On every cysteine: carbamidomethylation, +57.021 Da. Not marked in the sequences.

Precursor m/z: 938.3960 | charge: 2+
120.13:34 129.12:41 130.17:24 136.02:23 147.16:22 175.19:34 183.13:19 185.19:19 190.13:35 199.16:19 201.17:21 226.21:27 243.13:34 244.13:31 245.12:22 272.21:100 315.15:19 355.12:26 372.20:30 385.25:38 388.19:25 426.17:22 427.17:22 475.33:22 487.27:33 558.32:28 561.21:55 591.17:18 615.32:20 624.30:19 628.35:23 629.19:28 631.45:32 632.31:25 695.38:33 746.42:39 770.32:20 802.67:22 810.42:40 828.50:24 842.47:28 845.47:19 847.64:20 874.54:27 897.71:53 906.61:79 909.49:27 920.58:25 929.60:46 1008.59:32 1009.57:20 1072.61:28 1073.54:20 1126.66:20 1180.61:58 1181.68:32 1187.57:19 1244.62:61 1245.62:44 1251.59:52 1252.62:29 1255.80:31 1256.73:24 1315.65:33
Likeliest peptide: [Acetyl]-M[Oxidation]QNEAGDYVDM[Oxidation]YLPR, 99%
Mods: acetylation on the N-terminus, oxidation on M1 and oxidation on M11
Formula: C79H118N20O29S2
Calculated monoisotopic mass: 1874.7815 Da
Bond coverage: 11 of 14
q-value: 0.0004
From protein: 40S ribosomal protein S21 (A0A913WTC3)
Location: 1-15
Protein's organism: Exaiptasia diaphana
Neutral mass: 1874.777 Da
Stretches of unproven order: Q2-E4, M11-Y12
What each peak is:
136.02	imm. Y
175.19	y1
190.13	b1
272.21	y2
385.25	y3
561.21	b4
615.32	b5-17
632.31	b5
695.38	y5
810.42	y6
909.49	y7
929.60	precursor-18(2+)
1072.61	y8
1073.54	y8 M+1
1187.57	y9
1244.62	y10
1245.62	y10 M+1
1315.65	y11

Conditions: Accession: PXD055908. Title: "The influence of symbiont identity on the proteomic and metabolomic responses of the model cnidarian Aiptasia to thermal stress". Biological source: Exaiptasia diaphana. Enzymatic digestion was performed using trypsin. Instrument = Orbitrap Fusion Lumos; fragmentation = HCD. Low-resolution MS/MS; allow 0.5 m/z on fragment masses.